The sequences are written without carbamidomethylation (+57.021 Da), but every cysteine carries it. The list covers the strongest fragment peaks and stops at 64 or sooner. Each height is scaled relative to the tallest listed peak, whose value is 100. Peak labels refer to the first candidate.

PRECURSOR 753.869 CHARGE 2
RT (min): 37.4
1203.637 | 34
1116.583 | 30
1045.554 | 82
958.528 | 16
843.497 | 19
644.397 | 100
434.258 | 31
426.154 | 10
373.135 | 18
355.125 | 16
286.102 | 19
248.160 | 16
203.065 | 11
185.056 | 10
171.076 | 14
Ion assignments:
y6	644.397
y10	1045.554
y12	1203.637
y4	434.258
y11	1116.583
y8	843.497
b3-18	286.102
b4-18	373.135
y9	958.528
y2	248.160
b2	203.065
b2-18	185.056
Call: DSTSASDAQPISVTK
Posterior probability: 0.99
Mods: none; Elemental formula: C61H103N17O27; Monoisotopic mass: 1505.7209 Da; Stretches of unproven order: D1-S2, A8-Q9, P10-I11, S12-V13, T14-K15

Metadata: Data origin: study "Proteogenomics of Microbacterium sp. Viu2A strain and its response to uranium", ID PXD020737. The origin of the sample is Microbacterium sp. Sample details: strain: Viu2A. The digesting enzyme was trypsin. Recorded on Q Exactive HF.